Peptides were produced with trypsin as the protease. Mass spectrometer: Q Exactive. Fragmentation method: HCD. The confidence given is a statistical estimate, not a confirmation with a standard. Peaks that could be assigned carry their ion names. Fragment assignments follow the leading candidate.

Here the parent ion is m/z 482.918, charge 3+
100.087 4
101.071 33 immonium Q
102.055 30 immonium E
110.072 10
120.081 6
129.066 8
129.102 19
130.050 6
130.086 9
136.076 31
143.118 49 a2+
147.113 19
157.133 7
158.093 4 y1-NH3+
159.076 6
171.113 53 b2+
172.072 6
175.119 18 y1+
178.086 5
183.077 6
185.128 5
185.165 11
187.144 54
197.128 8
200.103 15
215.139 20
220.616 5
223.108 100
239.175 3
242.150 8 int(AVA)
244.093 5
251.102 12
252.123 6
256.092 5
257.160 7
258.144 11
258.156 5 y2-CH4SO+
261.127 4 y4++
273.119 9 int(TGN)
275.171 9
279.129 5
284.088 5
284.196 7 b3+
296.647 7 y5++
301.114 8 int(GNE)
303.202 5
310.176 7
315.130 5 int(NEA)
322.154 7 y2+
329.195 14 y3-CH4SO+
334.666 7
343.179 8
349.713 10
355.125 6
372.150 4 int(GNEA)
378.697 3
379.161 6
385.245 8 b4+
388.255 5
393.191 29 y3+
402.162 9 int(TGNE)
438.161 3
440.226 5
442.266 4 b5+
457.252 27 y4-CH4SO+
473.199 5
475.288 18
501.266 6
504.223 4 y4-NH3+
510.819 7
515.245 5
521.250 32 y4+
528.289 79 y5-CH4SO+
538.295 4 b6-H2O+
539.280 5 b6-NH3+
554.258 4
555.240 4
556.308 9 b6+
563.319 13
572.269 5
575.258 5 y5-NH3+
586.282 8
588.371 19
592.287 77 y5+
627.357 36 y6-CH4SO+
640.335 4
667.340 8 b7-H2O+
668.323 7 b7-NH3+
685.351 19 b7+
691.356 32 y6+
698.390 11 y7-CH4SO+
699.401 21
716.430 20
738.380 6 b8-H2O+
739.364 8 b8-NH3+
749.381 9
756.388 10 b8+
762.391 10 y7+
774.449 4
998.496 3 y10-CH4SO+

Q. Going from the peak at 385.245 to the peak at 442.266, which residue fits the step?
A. The gap comes to 57.021. The residue that fits is glycine (G), residue mass 57.021.

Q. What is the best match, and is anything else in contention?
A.
#1 VALTGNEAVAQAM(+15.99)R (99%)

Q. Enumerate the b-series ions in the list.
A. b2, b3, b4, b5, b6, b7 and b8.

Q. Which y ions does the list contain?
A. y1, y2, y3, y4, y5, y6 and y7.

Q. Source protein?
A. Pyruvate synthase subunit PorA (porA, F4LRY4, Tepidanaerobacter acetatoxydans), residues 5 to 18.

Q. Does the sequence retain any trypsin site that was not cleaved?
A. Zero.